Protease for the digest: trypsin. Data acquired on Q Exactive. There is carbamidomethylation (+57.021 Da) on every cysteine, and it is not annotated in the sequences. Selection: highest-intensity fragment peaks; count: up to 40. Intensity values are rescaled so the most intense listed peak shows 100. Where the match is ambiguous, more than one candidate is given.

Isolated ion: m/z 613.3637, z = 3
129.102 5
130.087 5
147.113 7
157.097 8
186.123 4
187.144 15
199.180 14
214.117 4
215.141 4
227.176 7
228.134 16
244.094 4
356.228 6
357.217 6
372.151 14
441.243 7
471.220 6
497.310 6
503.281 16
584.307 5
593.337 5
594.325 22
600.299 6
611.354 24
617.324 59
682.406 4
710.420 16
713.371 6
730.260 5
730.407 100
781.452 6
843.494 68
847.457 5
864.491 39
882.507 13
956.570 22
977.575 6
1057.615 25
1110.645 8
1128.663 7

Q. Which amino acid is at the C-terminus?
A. Lysine, written K.

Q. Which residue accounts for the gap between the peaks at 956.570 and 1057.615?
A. For a gap of 101.045, the match is threonine (T), with residue mass 101.048.

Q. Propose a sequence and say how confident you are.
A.
- VGLGGLNVATIILNEQVK	high

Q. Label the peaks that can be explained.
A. a2 = 129.102, y1-NH3 = 130.087, y1 = 147.113, b2 = 157.097, int. NV-CO = 186.123, int. TI-CO = 187.144, int. II-CO = 199.180, int. NV = 214.117, int. TI = 215.141, int. II = 227.176, int. LN = 228.134, int. NE = 244.094, y3-H2O = 356.228, y3-NH3 = 357.217, int. NEQ = 372.151, int. NEQV = 471.220, b6 = 497.310, y4 = 503.281, b7-H2O = 593.337, b7-NH3 = 594.325, y5-NH3 = 600.299, b7 = 611.354, y5 = 617.324, b8 = 710.420, y6-NH3 = 713.371, y6 = 730.407, b9 = 781.452, y7 = 843.494, b10-H2O = 864.491, b10 = 882.507, y8 = 956.570, b11-H2O = 977.575, y9 = 1057.615, y10-H2O = 1110.645, y10 = 1128.663

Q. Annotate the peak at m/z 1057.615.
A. That's y9 at m/z 1057.615, in other words the last 9 residues (TIILNEQVK), charge 1+.

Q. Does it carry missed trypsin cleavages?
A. No.

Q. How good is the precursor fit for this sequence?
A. The calculated value is m/z 613.3630, and the resulting error is +1.1 ppm.